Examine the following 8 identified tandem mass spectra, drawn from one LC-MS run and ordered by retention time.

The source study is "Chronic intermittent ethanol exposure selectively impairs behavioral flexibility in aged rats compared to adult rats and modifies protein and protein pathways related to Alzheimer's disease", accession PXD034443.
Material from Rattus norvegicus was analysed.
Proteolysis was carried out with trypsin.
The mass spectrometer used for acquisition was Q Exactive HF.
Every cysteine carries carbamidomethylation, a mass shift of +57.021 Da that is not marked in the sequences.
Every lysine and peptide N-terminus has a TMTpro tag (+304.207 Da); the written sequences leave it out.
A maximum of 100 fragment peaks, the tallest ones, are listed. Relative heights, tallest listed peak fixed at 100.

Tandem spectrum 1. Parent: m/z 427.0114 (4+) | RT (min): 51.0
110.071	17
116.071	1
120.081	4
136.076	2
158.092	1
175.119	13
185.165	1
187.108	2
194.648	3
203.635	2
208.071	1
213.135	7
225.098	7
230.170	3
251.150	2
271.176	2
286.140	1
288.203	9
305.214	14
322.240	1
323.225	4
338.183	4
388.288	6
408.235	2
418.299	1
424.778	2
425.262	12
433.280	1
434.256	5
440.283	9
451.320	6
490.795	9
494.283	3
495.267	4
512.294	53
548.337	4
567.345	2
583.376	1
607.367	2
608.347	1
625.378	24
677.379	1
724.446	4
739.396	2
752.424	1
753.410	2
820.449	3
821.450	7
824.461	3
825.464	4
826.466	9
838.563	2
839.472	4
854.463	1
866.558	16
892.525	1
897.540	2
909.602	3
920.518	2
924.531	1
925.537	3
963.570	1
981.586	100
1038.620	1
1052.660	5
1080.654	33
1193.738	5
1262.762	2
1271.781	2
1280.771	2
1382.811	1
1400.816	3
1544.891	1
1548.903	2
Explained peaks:
175.119  y1 +R
288.203  y2 +L
425.262  y3 +H
213.135  y3²⁺
512.294  y4 +S
625.378  y5 +L
724.446  y6 +V
839.472  y7 +D
1271.781  y8 +K
434.256  b1 +E
866.558  b2 +K
981.586  b3 +D
1080.654  b4 +V
1193.738  b5 +L
1280.771  b6 +S
158.092  y1-NH3
271.176  y2-NH3
408.235  y3-NH3
494.283  y4-H2O
495.267  y4-NH3
607.367  y5-H2O
608.347  y5-NH3
424.778  b2-H2O²⁺
963.570  b3-H2O
1262.762  b6-H2O
838.563  a2
1052.660  a4
225.098  int SH
251.150  int HL
338.183  int LSH
548.337  int KD
110.071  H immonium
305.214  cleaved tag
Call: EKDVLSHLR
Probability correct: 99%
Chemical formula: C63[13C]14H131N17[15N]4O21; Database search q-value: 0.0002; Taxon: Rattus norvegicus; Order not fixed by the main ion series: none

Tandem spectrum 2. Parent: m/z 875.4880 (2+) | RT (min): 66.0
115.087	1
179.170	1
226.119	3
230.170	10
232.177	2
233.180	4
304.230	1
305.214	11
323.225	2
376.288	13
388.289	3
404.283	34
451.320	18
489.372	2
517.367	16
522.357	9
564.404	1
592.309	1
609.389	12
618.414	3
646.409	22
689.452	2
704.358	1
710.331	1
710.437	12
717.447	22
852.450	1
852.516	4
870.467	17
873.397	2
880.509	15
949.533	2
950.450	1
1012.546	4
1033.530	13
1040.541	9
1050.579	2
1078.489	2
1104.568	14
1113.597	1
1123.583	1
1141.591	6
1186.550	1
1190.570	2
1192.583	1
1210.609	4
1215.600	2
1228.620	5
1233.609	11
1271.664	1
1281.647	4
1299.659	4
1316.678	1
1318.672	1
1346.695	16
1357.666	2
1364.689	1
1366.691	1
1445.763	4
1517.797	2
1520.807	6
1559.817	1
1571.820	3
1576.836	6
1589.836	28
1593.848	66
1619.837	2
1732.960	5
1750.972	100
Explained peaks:
451.320  y1 +K
522.357  y2 +A
609.389  y3 +S
710.437  y4 +T
870.467  y5 +C
1033.530  y6 +Y
1104.568  y7 +A
1233.609  y8 +E
1346.695  y9 +I
404.283  b1 +V
517.367  b2 +I
646.409  b3 +E
717.447  b4 +A
880.509  b5 +Y
1040.541  b6 +C
1141.591  b7 +T
1228.620  b8 +S
1299.659  b9 +A
852.450  y5-H2O
1215.600  y8-H2O
1123.583  b7-H2O
1210.609  b8-H2O
1281.647  b9-H2O
376.288  a1
489.372  a2
618.414  a3
689.452  a4
852.516  a5
1012.546  a6
1113.597  a7
1271.664  a9
305.214  cleaved tag
Call: VIEAYCTSAK
Probability correct: 99%
Chemical formula: C65[13C]14H130N14[15N]4O23S; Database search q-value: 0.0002; Taxon: Rattus norvegicus; Order not fixed by the main ion series: none

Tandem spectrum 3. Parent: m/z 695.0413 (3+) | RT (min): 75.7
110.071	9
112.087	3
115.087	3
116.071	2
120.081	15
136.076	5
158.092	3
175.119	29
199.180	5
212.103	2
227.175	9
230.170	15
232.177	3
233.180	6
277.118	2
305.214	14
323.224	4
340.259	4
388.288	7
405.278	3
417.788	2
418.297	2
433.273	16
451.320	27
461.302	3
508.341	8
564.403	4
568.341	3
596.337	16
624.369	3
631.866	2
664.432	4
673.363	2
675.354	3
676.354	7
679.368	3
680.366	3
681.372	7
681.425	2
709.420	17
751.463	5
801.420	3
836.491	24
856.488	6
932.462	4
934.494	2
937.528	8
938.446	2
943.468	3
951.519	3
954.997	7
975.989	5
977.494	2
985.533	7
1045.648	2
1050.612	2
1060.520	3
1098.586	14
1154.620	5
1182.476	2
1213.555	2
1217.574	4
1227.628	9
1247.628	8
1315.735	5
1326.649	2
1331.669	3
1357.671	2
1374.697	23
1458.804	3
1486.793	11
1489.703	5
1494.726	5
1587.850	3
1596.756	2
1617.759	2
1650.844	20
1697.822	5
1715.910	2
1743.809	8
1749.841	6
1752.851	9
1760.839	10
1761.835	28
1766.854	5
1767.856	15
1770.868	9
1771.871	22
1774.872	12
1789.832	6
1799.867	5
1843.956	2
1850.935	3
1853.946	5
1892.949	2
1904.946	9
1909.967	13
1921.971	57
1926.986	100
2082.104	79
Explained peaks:
175.119  y1 +R
836.491  y4 +KND
951.519  y5 +D
1098.586  y6 +F
1227.628  y7 +E
1374.697  y8 +F
1650.844  y10 +YI
433.273  b1 +Q
596.337  b2 +Y
709.420  b3 +I
856.488  b4 +F
985.533  b5 +E
1247.628  b7 +FD
954.997  b10²⁺ +KND
158.092  y1-NH3
934.494  y5-NH3
1357.671  y8-NH3
405.278  a1
568.341  a2
681.425  a3
112.087  R-NH3 immonium
120.081  F immonium
136.076  Y immonium
305.214  cleaved tag
Call: QYIFEFDKNDR
Probability correct: 99%
Chemical formula: C83[13C]14H145N19[15N]4O27; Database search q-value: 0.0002; Taxon: Rattus norvegicus; Order not fixed by the main ion series: K8-D10

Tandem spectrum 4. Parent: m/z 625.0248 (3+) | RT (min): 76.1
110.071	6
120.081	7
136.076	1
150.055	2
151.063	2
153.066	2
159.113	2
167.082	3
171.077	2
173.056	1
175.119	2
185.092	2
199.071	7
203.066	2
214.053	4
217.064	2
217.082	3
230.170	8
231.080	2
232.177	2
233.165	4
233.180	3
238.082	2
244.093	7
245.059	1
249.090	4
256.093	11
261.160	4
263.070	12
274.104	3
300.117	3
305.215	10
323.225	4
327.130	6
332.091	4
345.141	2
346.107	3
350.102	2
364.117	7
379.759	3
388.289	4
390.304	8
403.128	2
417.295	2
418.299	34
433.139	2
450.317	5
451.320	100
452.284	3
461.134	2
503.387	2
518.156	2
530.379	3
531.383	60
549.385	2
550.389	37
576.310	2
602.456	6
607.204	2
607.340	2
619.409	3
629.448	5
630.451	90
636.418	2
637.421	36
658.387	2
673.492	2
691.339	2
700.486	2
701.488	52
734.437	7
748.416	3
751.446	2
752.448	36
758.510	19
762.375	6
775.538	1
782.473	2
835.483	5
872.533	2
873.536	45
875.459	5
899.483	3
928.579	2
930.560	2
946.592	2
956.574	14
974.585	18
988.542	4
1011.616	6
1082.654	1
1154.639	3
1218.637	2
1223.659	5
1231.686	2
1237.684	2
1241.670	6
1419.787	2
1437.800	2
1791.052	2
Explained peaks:
451.320  y1 +K
550.389  y2 +V
637.421  y3 +S
752.448  y4 +D
899.483  y5 +M[+15.9949]
418.299  b1 +I
531.383  b2 +L
630.451  b3 +V
701.488  b4 +A
758.510  b5 +G
873.536  b6 +D
974.585  b7 +T
619.409  y3-H2O
734.437  y4-H2O
835.483  y5-CH4SO
956.574  b7-H2O
1218.637  b9-H2O
390.304  a1
503.387  a2
602.456  a3
673.492  a4
946.592  a7
173.056  int GD
199.071  int DT-H2O
203.066  int DS
217.082  int DT
231.080  int TM[+15.9949]-H2O
244.093  int AGD
249.090  int TM[+15.9949]
256.093  int GDT-H2O
263.070  int M[+15.9949]D
274.104  int GDT
332.091  int M[+15.9949]DS-H2O
345.141  int AGDT
346.107  int DTM[+15.9949]-H2O
350.102  int M[+15.9949]DS
364.117  int DTM[+15.9949]
305.215  cleaved tag
Call: ILVAGDTM[+15.9949]DSVK
Probability correct: 99%
Chemical formula: C69[13C]14H143N15[15N]4O26S; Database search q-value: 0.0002; Taxon: Rattus norvegicus; Order not fixed by the main ion series: none

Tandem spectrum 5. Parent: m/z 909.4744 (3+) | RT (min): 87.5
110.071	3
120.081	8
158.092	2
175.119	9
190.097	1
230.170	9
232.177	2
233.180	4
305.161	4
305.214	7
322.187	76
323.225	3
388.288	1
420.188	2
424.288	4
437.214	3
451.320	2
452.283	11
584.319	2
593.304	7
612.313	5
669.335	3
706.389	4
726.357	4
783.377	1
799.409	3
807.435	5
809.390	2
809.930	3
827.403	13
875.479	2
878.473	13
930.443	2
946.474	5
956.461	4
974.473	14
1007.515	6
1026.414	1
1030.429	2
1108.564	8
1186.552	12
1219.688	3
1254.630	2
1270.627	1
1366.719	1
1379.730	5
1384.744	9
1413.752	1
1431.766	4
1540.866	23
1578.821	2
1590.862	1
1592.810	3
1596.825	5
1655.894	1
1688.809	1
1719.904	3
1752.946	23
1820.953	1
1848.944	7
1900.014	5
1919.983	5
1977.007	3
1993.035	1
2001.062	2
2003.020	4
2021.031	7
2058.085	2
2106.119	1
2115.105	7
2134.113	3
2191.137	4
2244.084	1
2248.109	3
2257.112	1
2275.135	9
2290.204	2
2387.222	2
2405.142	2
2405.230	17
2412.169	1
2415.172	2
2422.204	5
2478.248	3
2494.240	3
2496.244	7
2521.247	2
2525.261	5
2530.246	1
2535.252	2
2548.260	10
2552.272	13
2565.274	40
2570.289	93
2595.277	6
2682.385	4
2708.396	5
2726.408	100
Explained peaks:
175.119  y1 +R
322.187  y2 +F
437.214  y3 +D
593.304  y5 +GV
706.389  y6 +I
807.435  y7 +T
878.473  y8 +A
1007.515  y9 +E
1108.564  y10 +T
1540.866  y11 +K
1655.894  y12 +D
1752.946  y13 +P
1900.014  y14 +F
2001.062  y15 +T
2058.085  y16 +G
2115.105  y17 +G
2275.135  y18 +C
452.283  b1 +F
612.313  b2 +C
669.335  b3 +G
726.357  b4 +G
827.403  b5 +T
974.473  b6 +F
1186.552  b8 +PD
809.930  b9²⁺ +K
1719.904  b10 +T
1848.944  b11 +E
1919.983  b12 +A
2021.031  b13 +T
2134.113  b14 +I
2191.137  b15 +G
2290.204  b16 +V
2405.230  b17 +D
158.092  y1-NH3
305.161  y2-NH3
420.188  y3-NH3
2257.112  y18-H2O
809.390  b5-H2O
956.461  b6-H2O
2003.020  b13-H2O
2387.222  b17-H2O
2535.252  b18-NH3
424.288  a1
584.319  a2
799.409  a5
946.474  a6
1820.953  a11
1993.035  a13
2106.119  a14
2726.408  parent
875.479  int PDKTE
120.081  F immonium
305.214  cleaved tag
Call: FCGGTFPDKTEATIGVDFR
Probability correct: 99%
Chemical formula: C110[13C]14H190N26[15N]4O36S; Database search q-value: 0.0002; Taxon: Rattus norvegicus; Order not fixed by the main ion series: none

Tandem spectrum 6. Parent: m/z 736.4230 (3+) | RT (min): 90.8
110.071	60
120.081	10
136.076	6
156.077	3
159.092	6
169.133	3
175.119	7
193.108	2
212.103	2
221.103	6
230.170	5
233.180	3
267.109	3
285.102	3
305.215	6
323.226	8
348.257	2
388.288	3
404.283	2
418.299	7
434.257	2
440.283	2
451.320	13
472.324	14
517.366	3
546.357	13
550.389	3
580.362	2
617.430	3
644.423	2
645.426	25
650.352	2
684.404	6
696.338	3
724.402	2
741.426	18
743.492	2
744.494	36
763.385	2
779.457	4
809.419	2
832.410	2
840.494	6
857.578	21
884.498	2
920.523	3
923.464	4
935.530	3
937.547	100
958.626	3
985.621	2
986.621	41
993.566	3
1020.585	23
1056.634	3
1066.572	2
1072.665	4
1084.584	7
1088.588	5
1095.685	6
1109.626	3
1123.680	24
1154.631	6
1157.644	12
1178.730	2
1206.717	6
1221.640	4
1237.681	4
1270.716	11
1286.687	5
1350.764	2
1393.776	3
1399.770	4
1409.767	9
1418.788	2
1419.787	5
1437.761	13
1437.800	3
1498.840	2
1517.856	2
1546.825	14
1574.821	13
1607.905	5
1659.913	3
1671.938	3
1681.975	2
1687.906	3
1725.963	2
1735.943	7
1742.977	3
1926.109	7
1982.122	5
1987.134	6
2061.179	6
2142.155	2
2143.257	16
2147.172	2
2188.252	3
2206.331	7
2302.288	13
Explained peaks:
175.119  y1 +R
472.324  y4 +AIL
684.404  y6 +PD
741.426  y7 +G
840.494  y8 +V
937.547  y9 +P
1084.584  y10 +M[+15.9949]
1221.640  y11 +H
418.299  b1 +L
546.357  b2 +Q
645.426  b3 +V
744.494  b4 +V
857.578  b5 +L
986.621  b6 +E
1123.680  b7 +H
1270.716  b8 +M[+15.9949]
1735.943  b13
724.402  y7-NH3
920.523  y9-NH3
1020.585  y10-CH4SO
1066.572  y10-H2O
1157.644  y11-CH4SO
1286.687  y12-CH4SO
1399.770  y13-CH4SO
1498.840  y14-CH4SO
1725.963  y16-CH4SO
1206.717  b8-CH4SO
1671.938  b13-CH4SO
1742.977  b14-CH4SO
617.430  a3
958.626  a6
1095.685  a7
267.109  int EH
285.102  int HM[+15.9949]
110.071  H immonium
305.215  cleaved tag
Call: LQVVLEHM[+15.9949]PVGPDAILR
Probability correct: 99%
Chemical formula: C93[13C]7H168N24[15N]2O27S; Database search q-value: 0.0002; Order not fixed by the main ion series: P12-D13, A14-L16

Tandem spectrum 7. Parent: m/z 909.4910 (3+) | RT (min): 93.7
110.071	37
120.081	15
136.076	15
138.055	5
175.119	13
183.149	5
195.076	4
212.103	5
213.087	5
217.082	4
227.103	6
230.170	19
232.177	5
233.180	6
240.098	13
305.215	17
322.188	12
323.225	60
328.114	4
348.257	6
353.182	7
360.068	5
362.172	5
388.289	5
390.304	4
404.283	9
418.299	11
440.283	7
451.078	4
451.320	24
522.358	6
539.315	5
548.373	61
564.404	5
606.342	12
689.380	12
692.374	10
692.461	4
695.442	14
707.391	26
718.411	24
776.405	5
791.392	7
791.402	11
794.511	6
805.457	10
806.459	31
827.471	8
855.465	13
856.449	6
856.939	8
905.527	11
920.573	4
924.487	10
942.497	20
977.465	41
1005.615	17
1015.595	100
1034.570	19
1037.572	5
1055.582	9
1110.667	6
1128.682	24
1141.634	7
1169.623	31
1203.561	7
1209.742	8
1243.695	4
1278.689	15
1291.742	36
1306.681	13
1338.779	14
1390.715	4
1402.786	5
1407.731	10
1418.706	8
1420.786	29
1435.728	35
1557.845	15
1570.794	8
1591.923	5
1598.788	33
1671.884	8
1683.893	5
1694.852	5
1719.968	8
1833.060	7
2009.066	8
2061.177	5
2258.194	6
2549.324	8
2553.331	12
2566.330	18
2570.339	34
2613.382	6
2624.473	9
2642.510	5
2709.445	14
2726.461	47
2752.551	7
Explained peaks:
175.119  y1 +R
322.188  y2 +F
692.374  y6
805.457  y7 +L
1015.595  y9 +PI
1128.682  y10 +L
1291.742  y11 +Y
1420.786  y12 +E
1557.845  y13 +H
1671.884  y14 +N
2009.066  y17 +HSL
418.299  b1 +I
718.411  b4 +AND
855.465  b5 +H
942.497  b6 +S
1055.582  b7 +L
1169.623  b8 +N
1306.681  b9 +H
1435.728  b10 +E
1598.788  b11 +Y
856.449  b12²⁺ +L
1110.667  y10-H2O
1402.786  y12-H2O
924.487  b6-H2O
1037.572  b7-H2O
1418.706  b10-NH3
791.392  b11-NH3²⁺
1694.852  b12-NH3
390.304  a1
827.471  a5
1141.634  a8
1278.689  a9
1407.731  a10
1570.794  a11
2726.461  parent
110.071  H immonium
120.081  F immonium
136.076  Y immonium
305.215  cleaved tag
Call: IANDHSLNHEYLPILGLAEFR
Probability correct: 99%
Chemical formula: C118[13C]7H193N31[15N]2O35; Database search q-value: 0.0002; Taxon: Rattus norvegicus; Order not fixed by the main ion series: A2-D4, P13-I14, G16-E19

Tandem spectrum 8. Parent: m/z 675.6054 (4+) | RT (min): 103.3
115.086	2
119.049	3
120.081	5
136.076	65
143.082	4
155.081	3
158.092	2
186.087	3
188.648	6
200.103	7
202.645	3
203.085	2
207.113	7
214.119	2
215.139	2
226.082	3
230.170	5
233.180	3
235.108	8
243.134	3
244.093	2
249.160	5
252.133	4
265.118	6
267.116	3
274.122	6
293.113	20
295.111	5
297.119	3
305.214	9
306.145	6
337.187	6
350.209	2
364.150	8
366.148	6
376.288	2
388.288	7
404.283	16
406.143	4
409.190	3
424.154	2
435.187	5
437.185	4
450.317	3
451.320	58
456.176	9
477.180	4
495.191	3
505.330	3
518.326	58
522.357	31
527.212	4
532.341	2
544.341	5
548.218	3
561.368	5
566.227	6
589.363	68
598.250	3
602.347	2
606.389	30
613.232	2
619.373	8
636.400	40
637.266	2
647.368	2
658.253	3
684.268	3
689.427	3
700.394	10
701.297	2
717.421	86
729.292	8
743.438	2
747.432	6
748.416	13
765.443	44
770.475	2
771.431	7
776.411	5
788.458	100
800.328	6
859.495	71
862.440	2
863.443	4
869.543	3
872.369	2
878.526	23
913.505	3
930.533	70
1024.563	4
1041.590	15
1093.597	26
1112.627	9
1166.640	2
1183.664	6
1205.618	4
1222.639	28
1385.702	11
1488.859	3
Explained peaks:
451.320  y1 +K
522.357  y2 +A
636.400  y3 +N
765.443  y4 +E
878.526  y5 +I
1041.590  y6 +Y
1112.627  y7 +A
1183.664  y8 +A
404.283  b1 +V
518.326  b2 +N
589.363  b3 +A
717.421  b4 +Q
788.458  b5 +A
859.495  b6 +A
930.533  b7 +A
1093.597  b8 +Y
1222.639  b9 +E
1385.702  b10 +Y
505.330  y2-NH3
619.373  y3-NH3
747.432  y4-H2O
748.416  y4-NH3
1024.563  y6-NH3
1166.640  y8-NH3
700.394  b4-NH3
771.431  b5-NH3
913.505  b7-NH3
1205.618  b9-NH3
376.288  a1
561.368  a3
689.427  a4
115.086  int AA-CO
143.082  int AA
158.092  int NA-CO
186.087  int NA
200.103  int AQ
203.085  int MA
207.113  int AY-CO
214.119  int AAA
215.139  int IE-CO
226.082  int EN-H2O
235.108  int AY
243.134  int IE
244.093  int EN
265.118  int YE-CO
267.116  int YM-CO
274.122  int MAA
293.113  int YE
295.111  int YM
306.145  int AAY
364.150  int AYE
366.148  int YMA
406.143  int EYM-H2O
424.154  int EYM
435.187  int AAYE
437.185  int YMAA
456.176  int YEY
495.191  int EYMA
527.212  int AYEY
136.076  Y immonium
305.214  cleaved tag
Call: VNAQAAAYEYMAAYIENAK
Probability correct: 99%
Chemical formula: C109[13C]14H189N25[15N]4O36S; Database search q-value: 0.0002; Taxon: Rattus norvegicus; Order not fixed by the main ion series: none